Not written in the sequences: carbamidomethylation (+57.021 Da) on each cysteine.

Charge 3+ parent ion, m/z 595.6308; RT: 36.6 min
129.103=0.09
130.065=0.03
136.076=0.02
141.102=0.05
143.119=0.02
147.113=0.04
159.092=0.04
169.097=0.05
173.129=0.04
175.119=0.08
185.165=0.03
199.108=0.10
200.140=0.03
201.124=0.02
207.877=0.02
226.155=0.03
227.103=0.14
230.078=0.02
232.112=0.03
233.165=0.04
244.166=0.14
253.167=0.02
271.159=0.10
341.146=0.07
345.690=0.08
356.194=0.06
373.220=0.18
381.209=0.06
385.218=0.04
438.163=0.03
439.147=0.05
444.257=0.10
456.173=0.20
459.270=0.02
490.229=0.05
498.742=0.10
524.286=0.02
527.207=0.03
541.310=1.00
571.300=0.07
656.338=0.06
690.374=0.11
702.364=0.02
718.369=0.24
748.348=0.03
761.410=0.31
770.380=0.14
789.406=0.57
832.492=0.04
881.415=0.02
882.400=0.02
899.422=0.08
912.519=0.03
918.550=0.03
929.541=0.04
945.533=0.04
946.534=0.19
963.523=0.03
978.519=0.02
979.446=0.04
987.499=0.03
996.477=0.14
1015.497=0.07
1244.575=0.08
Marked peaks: {"y5": 541.310, "b6": 789.406, "a6": 761.410, "b5": 718.369, "internal PEND": 456.173, "y3": 373.220, "y9": 996.477, "y7": 770.380, "internal PE": 227.103, "a5": 690.374, "y9^2": 498.742, "internal PT": 199.108, "y5^2": 271.159, "y4": 444.257, "b10": 1244.575, "y1": 175.119, "y8": 899.422, "b4": 571.300, "b8": 1015.497, "internal PEN": 341.146, "y3-NH3": 356.194, "y6": 656.338, "y9-NH3^2": 490.229, "internal AP-CO": 141.102, "internal AP": 169.097, "Imm-W": 159.092, "y9-NH3": 979.446, "b3": 385.218, "y8-NH3": 882.400, "y8-H2O": 881.415, "b2-NH3": 253.167, "y5-NH3": 524.286, "internal ND": 230.078}
Peptide call: LRDWFAPENDPAPTR (almost certain)
PTMs: none
Monoisotopic mass: 1783.8642 Da
Mass error: +3.6 ppm
Cleavages seen: 11 of 14
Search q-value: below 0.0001
Measured neutral mass: 1783.871 Da
Order not fixed by the main ion series: L1-D3, P13-T14

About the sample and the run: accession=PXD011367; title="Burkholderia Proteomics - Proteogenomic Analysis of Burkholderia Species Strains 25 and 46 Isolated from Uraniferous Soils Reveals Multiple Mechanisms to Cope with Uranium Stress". The sample was obtained from Burkholderia sp. H5.7(2011). Sample conditions: strain: SRS-46; genome: SAMN08567954; material: cells; treatment: untreated (no uranium); dose: 0 µM uranium; time: 1 day; medium: 4 M medium with 0.04% yeast extract. The digest was prepared with trypsin. Note that the instrument was Q Exactive.